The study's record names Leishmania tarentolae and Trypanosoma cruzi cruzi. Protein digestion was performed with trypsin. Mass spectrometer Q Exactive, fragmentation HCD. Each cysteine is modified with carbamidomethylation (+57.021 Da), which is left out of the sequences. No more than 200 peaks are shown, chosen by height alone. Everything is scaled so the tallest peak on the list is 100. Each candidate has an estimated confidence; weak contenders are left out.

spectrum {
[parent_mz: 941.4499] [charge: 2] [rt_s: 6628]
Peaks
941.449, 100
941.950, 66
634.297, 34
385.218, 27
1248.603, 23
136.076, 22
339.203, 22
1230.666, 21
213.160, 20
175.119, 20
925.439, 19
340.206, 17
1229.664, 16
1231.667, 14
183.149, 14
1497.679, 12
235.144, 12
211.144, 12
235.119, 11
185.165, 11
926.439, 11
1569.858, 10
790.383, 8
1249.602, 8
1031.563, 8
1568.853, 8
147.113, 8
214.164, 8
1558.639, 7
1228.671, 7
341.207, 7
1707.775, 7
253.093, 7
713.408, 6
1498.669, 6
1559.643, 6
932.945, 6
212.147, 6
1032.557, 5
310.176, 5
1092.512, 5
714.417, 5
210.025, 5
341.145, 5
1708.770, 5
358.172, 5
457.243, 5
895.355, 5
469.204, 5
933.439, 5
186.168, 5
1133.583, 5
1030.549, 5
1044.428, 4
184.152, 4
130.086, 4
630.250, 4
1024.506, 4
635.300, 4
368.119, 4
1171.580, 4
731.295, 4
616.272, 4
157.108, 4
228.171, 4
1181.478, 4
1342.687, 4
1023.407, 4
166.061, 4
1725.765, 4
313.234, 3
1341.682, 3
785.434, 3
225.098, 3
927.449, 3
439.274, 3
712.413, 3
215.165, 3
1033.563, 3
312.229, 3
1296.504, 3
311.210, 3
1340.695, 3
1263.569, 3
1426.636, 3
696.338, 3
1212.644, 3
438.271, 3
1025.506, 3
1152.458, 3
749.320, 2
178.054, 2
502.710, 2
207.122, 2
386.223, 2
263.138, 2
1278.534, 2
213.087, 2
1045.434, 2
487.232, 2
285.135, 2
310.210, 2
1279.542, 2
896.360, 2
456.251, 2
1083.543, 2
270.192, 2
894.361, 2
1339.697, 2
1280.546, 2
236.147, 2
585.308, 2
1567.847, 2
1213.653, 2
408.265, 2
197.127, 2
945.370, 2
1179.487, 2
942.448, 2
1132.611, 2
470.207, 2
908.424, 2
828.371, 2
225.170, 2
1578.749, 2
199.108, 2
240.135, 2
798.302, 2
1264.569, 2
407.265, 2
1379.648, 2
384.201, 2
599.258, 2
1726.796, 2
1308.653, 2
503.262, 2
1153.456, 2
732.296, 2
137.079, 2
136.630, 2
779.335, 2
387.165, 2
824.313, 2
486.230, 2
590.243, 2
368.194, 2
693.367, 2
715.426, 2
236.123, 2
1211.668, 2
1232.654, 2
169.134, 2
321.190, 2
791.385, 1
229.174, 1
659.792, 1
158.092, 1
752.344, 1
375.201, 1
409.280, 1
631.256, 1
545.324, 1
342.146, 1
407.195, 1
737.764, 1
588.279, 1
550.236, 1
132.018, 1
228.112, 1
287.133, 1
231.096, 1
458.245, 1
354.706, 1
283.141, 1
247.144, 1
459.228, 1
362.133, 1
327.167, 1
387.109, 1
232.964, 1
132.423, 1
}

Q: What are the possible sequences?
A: RLDAYGNPFVDMQAER 0.99

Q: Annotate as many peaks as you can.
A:
136.076 Imm-Y
137.079 Imm-Y M+1
157.108 y1-H2O
158.092 y1-NH3
175.119 y1
270.192 b2
287.133 y2-NH3
358.172 y3-NH3
368.194 b3-NH3
375.201 y3
385.218 b3
386.223 b3 M+1
456.251 b4
486.230 y4-NH3
503.262 y4
634.297 y5
635.300 y5 M+1
749.320 y6
790.383 b7
791.385 b7 M+1
932.945 precursor-NH3²⁺
933.439 precursor-NH3²⁺ M+1
941.449 precursor²⁺
941.950 precursor²⁺ M+1
942.448 precursor²⁺ M+2
1092.512 y9
1133.583 b10
1248.603 b11
1249.602 b11 M+1
1263.569 y11
1264.569 y11 M+1
1379.648 b12
1426.636 y12
1497.679 y13
1578.749 b14
1707.775 b15
1708.770 b15 M+1
1725.765 y15

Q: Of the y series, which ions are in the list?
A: y1, y3, y4, y5, y6, y9, y11, y12, y13 and y15.

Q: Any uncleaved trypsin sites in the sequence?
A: Yes; the enzyme missed 1, after R1.

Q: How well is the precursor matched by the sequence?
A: The error is +0.7 ppm relative to the theoretical m/z of 941.4492.

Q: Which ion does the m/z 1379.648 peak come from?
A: The peak at m/z 1379.648 is b12: the first 12 residues (RLDAYGNPFVDM), charge 1+.